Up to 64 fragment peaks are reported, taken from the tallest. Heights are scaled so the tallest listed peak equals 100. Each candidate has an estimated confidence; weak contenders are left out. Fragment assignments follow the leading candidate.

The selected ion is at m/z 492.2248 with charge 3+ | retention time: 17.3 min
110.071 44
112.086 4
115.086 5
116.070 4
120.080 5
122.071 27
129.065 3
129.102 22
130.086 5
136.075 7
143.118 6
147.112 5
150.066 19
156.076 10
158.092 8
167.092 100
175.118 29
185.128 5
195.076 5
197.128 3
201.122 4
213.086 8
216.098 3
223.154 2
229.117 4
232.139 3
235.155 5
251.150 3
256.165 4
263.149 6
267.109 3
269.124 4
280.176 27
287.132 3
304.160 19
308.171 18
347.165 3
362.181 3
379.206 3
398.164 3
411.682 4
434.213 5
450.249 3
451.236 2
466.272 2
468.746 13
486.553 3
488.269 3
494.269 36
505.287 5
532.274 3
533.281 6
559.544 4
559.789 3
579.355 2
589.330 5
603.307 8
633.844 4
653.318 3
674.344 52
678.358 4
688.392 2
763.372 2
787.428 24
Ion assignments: no assignments
Possible peptides: no reliable match
Observed mass: 1473.653 Da

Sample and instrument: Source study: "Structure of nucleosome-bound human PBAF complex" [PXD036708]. The sample under study is from Homo sapiens. Recorded for this sample: strain: Expi293F; material: purified recombinant PBAF complex bound to acetylated nucleosome; treatment: DSS cross-linking with ADP-BeF3. The peptides result from digestion with trypsin. Run on Q Exactive, fragmented with HCD.